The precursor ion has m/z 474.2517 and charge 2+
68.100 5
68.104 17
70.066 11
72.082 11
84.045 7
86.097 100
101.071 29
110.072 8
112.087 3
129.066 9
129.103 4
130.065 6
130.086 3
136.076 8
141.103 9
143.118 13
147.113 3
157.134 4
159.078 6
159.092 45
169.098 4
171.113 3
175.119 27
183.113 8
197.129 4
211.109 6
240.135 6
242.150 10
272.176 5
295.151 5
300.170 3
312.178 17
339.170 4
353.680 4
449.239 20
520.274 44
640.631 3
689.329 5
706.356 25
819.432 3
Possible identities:
- GALWAHHR (0.99)
Modified residues: none
Calculated mass: 946.4886 Da
Mass error: +0.3 ppm
Matched intensity: 72%
Cleavages seen: 6 of 7
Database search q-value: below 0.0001
From protein: Uncharacterized protein (LtaPh_2206691, A0A640KGV0)
Position in protein: 13-20
Taxon: Leishmania tarentolae
Identified fragments:
imm L/I 86.097
a2 101.071
imm H 110.072
imm R-17 112.087
b2 129.066
imm W 159.092
y1 175.119
b3 242.150
LW-28 internal 272.176
y2-17 295.151
LW internal 300.170
y2 312.178
y5^2+ 353.680
y3 449.239
y4 520.274
y5-17 689.329
y5 706.356
y6 819.432

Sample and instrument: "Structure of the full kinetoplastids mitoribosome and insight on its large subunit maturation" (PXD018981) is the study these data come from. Species in the dataset: Leishmania tarentolae and Trypanosoma cruzi cruzi. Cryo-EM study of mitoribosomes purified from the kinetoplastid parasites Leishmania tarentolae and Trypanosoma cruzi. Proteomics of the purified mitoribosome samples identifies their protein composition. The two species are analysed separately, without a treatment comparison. Digestion enzyme: trypsin. Acquisition instrument: Q Exactive.